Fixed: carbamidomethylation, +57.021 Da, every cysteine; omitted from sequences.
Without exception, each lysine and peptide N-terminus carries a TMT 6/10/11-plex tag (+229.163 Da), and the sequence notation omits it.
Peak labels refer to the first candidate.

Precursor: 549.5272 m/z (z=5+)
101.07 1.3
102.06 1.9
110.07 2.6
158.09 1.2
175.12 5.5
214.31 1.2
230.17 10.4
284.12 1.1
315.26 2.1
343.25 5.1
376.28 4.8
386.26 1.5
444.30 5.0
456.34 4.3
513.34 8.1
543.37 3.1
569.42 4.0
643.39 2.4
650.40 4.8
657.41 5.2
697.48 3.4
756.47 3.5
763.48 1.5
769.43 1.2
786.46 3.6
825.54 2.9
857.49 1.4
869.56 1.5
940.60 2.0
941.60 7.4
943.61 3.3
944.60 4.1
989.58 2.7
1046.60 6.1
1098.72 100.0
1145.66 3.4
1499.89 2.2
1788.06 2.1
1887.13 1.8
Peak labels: immonium E = 102.06, immonium H = 110.07, cleaved tag = 230.17, int. GPE = 284.12, a1 = 315.26, b1 = 343.25, y1 = 376.28, b2 = 444.30, y2 = 513.34, b3 = 543.37, y3 = 650.40, b4 = 657.41, y4 = 763.48, b5-NH3 = 769.43, b5 = 786.46, b6 = 857.49, y6 = 989.58, y7 = 1046.60, y8 = 1145.66, b10 = 1499.89, y12 = 1788.06, y13 = 1887.13
What it could be:
- LTVNEAVKEGVVGPELHHK, 0.99
Elemental formula: C115[13C]12H210N29[15N]3O34
Monoisotopic mass: 2742.6001 Da
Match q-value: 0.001
Protein: Plectin (PLEC, Q15149)
Position in protein: 2885-2903
Protein's organism: Homo sapiens
Observed mass: 2742.600 Da

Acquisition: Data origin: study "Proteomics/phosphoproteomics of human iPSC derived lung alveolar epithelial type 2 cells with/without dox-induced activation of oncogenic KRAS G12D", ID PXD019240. The specimen is from Homo sapiens. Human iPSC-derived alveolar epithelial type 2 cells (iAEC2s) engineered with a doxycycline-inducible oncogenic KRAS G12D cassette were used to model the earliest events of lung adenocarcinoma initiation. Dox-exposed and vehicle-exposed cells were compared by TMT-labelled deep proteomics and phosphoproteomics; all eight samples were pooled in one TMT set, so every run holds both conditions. The sample: strain: iPSC line with NKX2-1 GFP and SFTPC tdTomato reporters; material: iPSC-derived alveolar epithelial type 2 cells; genotype: doxycycline-inducible KRAS G12D in AAVS1; extract: whole proteome; tmt mix: doxycycline vs vehicle. The protease used was trypsin. The experiment used Q Exactive HF-X as its mass spectrometer. Fragment m/z values are singly charged equivalents where a charge could be assigned, and as recorded otherwise.